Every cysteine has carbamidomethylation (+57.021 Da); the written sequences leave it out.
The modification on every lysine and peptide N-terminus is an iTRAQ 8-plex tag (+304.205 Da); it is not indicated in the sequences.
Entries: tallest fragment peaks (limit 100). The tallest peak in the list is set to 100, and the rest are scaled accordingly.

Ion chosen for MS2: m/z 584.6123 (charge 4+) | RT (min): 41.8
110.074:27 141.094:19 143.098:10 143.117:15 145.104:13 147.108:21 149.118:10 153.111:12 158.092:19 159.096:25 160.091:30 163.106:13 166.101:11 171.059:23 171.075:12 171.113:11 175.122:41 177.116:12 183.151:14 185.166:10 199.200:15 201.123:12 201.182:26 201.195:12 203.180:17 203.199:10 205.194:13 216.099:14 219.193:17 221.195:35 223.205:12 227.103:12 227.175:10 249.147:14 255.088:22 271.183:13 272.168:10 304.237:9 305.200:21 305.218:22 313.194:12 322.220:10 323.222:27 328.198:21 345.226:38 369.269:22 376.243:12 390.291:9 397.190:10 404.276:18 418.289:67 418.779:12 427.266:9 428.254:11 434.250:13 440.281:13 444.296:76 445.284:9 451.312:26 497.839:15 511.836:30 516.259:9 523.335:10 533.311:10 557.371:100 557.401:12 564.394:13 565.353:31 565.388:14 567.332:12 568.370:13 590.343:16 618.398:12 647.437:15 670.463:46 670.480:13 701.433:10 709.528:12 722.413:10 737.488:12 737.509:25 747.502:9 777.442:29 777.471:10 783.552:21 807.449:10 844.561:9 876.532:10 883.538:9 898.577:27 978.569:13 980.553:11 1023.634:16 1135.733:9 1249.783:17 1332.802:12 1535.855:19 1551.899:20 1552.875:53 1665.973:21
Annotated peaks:
- y1 +R, 175.122
- y3 +GL, 345.226
- y4 +V, 444.296
- y5 +L, 557.371
- y6 +I, 670.463
- y7 +I, 783.552
- y8 +D, 898.577
- b1 +K, 737.509
- b3(2+) +VW, 511.836
- b4 +I, 1135.733
- b4(2+), 568.370
- b5 +N, 1249.783
- b8 +TSD, 1552.875
- b9 +I, 1665.973
- y1-NH3, 158.092
- y3-NH3, 328.198
- y4-NH3, 427.266
- b6-H2O, 1332.802
- b8-NH3, 1535.855
- a1, 709.528
Proposed peptide: KVWINTSDIILVGLR, 0.99
Molecular formula: C94[13C]14H183N27[15N]2O27; Monoisotopic mass: 2334.4249 Da; Error: -2.0 ppm; Backbone bonds with an ion: 11 of 14; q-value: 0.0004; Measured neutral mass: 2334.420 Da

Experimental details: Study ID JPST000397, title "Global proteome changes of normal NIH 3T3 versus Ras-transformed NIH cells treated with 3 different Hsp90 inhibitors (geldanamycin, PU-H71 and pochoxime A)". Sample origin: Mus musculus. Cell pellets after 24 h inhibitor or DMSO treatment; tryptic digestion, iTRAQ 8-plex labelling, peptide fractionation, LC-MS/MS on TripleTOF 5600, quantification with ProteinPilot. Conditions of this sample: material: cultured fibroblast cells; time: 24 h treatment; medium: DMEM with 10% fetal bovine serum; mixed in run: normal NIH-3T3 and Ras-transformed NIH-3T3 cells treated with vehicle (DMSO), geldanamycin, PU-H71 or pochoxime A. The proteins were cleaved with trypsin. Spectra were acquired on TripleTOF 5600.